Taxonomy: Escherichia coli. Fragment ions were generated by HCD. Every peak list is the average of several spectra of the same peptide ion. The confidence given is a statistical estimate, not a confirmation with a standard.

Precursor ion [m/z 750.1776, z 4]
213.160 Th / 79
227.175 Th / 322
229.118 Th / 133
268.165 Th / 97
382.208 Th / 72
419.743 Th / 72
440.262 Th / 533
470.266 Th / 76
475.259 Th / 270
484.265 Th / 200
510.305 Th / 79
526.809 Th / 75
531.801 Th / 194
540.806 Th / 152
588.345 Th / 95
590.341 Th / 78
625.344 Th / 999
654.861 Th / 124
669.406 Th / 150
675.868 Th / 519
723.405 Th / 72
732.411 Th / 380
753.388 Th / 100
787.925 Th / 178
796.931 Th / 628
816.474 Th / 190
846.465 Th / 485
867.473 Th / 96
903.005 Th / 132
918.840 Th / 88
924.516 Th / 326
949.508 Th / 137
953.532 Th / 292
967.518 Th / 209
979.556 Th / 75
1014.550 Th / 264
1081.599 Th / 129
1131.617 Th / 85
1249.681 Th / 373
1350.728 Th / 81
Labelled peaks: 625.344 [y11^2], 796.931 [y14^2], 440.262 [y4], 675.868 [y12^2], 846.465 [y15^2], 732.411 [y13^2], 1249.681 [y11], 924.516 [y26^3], 227.175 [b2], 953.532 [y8], 816.474 [y7], 787.925 [y14-H2O^2], 669.406 [y6], 229.118 [int(VE)], 903.005 [y16^2], 1081.599 [y9], 268.165 [int(PAV)], 588.345 [b12-H2O^2], 1131.617 [y21^2], 1350.728 [y12], 213.160 [int(LV)], 510.305 [int(PAVNK)], 979.556 [b10], 723.405 [y13-H2O^2], 382.208 [int(PAVN)]
Likeliest peptide: ILPAVNKGDALTLVELTPAQHFTKPPAR [confident]
Modifications: none
Chemical formula: C137H225N37O38
Theoretical neutral mass: 2996.6811 Da
Bond coverage: 14 of 27
Order not fixed by the main ion series: P3-K7, G8-A10, L11-T12, P18-A19, T23-K24, P25-R28